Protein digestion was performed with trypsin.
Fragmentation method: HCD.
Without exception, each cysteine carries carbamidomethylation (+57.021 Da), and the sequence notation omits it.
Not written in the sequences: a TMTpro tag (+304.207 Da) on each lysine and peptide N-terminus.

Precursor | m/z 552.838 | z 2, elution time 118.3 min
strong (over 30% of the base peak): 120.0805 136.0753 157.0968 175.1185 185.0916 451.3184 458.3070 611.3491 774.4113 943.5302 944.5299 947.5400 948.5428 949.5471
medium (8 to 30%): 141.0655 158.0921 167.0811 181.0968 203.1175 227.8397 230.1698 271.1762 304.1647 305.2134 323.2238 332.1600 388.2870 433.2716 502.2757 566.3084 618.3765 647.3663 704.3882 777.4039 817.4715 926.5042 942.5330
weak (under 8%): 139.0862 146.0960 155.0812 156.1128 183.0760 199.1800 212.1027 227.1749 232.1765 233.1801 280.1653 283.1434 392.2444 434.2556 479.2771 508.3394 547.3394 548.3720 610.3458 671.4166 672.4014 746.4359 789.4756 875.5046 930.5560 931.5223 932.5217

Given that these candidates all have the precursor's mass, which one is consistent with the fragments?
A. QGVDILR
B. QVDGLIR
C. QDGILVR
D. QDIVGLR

Selected: B, QVDGLIR. Totals of matched b and y ions: 6 for A, 8 for B, 4 for C and 5 for D.

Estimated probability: 98%
Marked peaks: 175.1185 [y1] | 458.3070 [y4] | 672.4014 [y6] | 433.2716 [b1] | 647.3663 [b3] | 704.3882 [b4] | 817.4715 [b5] | 930.5560 [b6] | 158.0921 [y1-NH3] | 271.1762 [y2-NH3] | 789.4756 [a5] | 305.2134 [tag ion]